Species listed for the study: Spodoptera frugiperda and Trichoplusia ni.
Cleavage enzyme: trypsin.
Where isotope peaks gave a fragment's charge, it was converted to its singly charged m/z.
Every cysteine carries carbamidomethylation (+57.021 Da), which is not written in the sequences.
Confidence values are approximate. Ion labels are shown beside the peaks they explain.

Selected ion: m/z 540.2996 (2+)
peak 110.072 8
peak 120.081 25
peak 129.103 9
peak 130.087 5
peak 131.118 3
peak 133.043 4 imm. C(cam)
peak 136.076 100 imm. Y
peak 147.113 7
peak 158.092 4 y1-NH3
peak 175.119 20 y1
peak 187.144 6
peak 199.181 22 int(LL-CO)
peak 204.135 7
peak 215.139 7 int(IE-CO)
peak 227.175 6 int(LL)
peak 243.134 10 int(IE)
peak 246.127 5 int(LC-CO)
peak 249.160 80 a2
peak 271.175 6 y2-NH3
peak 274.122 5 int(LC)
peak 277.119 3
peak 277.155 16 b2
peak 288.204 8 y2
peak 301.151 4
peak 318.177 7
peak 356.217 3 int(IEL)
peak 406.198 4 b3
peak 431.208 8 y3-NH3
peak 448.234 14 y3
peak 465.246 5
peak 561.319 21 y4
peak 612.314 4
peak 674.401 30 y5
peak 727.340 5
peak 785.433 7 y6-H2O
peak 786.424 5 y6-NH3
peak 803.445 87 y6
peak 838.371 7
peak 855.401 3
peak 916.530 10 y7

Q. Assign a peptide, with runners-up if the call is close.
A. YIELLCIR
Confidence: near certain, 99%
Runners-up: none